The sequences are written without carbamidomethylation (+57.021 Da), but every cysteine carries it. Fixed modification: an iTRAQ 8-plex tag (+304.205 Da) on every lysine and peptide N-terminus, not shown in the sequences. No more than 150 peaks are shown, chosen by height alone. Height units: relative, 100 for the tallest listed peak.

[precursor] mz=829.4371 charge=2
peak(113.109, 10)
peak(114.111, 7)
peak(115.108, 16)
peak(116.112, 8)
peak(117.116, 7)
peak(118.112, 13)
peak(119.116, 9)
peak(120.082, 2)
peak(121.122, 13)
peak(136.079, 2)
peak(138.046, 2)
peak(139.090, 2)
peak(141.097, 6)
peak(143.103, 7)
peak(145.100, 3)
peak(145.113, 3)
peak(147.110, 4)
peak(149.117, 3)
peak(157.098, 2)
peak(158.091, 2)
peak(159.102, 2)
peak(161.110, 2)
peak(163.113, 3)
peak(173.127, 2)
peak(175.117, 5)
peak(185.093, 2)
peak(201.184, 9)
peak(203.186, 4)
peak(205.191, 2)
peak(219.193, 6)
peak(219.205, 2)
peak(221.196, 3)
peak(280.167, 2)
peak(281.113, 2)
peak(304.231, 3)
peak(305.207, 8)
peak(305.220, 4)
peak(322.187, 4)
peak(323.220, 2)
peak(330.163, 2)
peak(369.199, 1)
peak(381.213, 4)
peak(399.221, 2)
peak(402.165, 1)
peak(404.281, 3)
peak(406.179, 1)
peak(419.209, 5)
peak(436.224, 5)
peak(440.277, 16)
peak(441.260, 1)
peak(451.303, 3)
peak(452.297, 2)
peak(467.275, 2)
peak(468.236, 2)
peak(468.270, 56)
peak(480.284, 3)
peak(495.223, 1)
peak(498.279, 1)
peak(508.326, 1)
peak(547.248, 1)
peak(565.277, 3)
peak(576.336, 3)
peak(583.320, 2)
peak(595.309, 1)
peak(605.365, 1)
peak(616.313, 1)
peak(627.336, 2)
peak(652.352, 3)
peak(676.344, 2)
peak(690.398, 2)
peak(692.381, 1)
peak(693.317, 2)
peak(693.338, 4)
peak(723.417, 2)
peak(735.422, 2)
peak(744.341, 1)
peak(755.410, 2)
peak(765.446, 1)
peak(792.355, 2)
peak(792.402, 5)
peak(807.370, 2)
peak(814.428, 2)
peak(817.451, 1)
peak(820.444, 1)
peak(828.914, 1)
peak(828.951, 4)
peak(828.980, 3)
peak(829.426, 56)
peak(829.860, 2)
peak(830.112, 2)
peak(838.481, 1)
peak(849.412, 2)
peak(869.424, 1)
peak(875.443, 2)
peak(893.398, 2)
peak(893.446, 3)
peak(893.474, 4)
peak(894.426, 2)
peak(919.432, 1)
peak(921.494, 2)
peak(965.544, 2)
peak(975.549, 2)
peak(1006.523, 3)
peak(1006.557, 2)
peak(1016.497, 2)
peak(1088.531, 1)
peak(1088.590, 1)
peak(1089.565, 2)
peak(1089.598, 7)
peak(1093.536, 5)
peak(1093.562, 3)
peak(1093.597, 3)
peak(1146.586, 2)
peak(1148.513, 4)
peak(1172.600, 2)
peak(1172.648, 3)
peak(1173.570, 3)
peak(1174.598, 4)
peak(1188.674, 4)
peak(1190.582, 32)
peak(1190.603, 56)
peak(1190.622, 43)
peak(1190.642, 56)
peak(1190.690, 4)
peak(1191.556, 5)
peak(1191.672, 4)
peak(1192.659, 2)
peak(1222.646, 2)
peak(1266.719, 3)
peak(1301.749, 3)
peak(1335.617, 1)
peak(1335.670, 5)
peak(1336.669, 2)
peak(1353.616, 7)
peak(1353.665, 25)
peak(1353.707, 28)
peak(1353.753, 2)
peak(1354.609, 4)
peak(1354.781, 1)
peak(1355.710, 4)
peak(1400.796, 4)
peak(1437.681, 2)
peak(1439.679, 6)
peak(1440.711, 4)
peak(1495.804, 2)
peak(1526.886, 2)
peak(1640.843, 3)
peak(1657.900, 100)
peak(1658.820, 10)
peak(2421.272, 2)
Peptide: YPSLTVQENFR (confidence 0.99)
PTMs: only the fixed ones
Calculated monoisotopic mass: 1656.8778 Da
Source protein: Porphobilinogen deaminase, chloroplastic (Ahy_A05g024754, A0A445D6W1)
Residues: 212-222
Observed mass: 1656.860 Da
Order not shown by the fragments: none
Peak assignments:
b1	468.270
y10	1190.622
a1	440.277
tag reporter	115.108
tag reporter	121.122
tag reporter	118.112
tag reporter	113.109
tag reporter	119.116
tag reporter	116.112
tag reporter	114.111
tag reporter	117.116
y3	436.224
y3-NH3	419.209
y1	175.117
y6	792.402
y5	693.338
y2	322.187
y4	565.277
b3	652.352
y7	893.446
y10-NH3	1173.570
y9	1093.562
b7	1093.597
y8	1006.523
int PSLT	399.221
b8	1222.646
y1-NH3	158.091
y10-H2O	1172.600
b6	965.544
y7-H2O	875.443
b4	765.446
precursor-H2O(2+)	820.444

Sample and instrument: The analysed material came from Arachis hypogaea. Sample conditions: run type: fraction series; material: shell; extract: high-pH reversed-phase peptide fraction; itraq channels: mixed treatment conditions. Digestion of the proteins employed trypsin. The measurements were made on TripleTOF 5600.